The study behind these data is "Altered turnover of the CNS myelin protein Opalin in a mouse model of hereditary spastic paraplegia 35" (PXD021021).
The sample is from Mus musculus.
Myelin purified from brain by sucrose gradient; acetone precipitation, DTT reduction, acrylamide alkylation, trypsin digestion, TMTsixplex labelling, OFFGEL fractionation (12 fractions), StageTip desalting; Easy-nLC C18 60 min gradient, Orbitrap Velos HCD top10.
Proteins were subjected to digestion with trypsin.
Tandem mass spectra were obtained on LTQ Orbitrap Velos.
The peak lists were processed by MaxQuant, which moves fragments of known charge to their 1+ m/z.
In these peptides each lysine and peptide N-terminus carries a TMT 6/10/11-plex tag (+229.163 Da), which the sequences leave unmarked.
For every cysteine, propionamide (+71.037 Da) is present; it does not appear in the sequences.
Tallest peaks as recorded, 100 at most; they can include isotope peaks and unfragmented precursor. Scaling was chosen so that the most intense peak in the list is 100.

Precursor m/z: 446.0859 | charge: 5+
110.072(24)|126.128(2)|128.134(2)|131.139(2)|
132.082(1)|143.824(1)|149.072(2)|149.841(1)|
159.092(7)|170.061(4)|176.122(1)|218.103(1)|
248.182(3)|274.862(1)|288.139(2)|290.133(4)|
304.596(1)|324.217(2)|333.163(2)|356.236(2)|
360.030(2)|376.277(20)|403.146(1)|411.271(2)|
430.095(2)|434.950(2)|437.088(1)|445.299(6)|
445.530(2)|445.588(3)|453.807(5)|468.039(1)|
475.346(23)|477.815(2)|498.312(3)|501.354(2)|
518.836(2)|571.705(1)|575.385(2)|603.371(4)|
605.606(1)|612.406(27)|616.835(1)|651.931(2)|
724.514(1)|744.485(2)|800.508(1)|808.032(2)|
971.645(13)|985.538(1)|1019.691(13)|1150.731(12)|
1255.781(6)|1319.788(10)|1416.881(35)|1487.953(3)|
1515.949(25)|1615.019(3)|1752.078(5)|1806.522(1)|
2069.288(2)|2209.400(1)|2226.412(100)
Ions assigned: 376.277 y1; 475.346 y2; 612.406 y3; 498.312 y7++; 1255.781 y9; 971.645 b4; 411.271 b6+++; 434.950 b7+++; 1416.881 b8; 1515.949 b9; 1615.019 b10; 1752.078 b11; 477.815 b4-NH3++; 1487.953 a9; 2226.412 precursor; 110.072 H immonium; 126.128 reporter; 128.134 reporter; 131.139 reporter
Candidate: RKLDLFANVVHVK (99%)
Formula: C95[13C]12H179N24[15N]3O23
Share of listed intensity explained: 71%
Backbone bonds with an ion: 8 of 12
Protein match: Isocitrate dehydrogenase [NAD] subunit, mitochondrial (Idh3b, Q91VA7)
Protein positions: 133-145
Species: Mus musculus
Neutral mass: 2225.393 Da